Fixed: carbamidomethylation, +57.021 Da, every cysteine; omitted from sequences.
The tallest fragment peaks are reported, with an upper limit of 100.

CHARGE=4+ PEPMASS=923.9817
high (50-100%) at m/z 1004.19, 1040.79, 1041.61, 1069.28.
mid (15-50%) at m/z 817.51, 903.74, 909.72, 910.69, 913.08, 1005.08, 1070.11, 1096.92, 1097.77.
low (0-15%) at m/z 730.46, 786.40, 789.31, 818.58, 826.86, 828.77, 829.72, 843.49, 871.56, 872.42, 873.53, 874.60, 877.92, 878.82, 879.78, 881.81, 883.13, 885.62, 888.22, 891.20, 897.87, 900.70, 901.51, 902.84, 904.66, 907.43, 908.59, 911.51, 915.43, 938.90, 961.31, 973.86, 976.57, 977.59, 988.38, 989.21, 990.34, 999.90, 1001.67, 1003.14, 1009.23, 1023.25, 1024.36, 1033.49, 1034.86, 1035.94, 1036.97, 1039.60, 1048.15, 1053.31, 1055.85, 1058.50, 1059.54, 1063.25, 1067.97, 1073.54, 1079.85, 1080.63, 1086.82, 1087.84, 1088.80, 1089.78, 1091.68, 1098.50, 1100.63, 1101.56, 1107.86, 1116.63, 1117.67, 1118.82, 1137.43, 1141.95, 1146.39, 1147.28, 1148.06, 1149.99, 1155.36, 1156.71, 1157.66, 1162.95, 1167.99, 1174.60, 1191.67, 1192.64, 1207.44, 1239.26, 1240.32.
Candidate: RNHSHLWKPLLHEVATGSLDEGVDALSYLAHAR [0.98]
PTMs: none
Calculated mass: 3691.8972 Da
Error: +0.1 ppm
Intensity explained: 7%
Bonds covered: 8 of 32
Measured neutral mass: 3691.898 Da
Residues whose order the peaks leave open: R1-K8, L10-H12, V14-G17, S18-V23, D24-L26, Y28-R33
Matched peaks: [(730.46, "y6"), (817.51, "y7"), (818.58, "y7 13C"), (989.21, "b17++"), (1023.25, "y20++"), (1059.54, "b8"), (1087.84, "y21++"), (1116.63, "y10"), (1156.71, "b9")]

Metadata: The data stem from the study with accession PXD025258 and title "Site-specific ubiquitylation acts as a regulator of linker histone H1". The sample: method: intact protein mass, micrOTOF II ESI-TOF. Protein digestion was performed with trypsin. Fragmentation = CID. Low-resolution MS/MS; allow 0.5 m/z on fragment masses.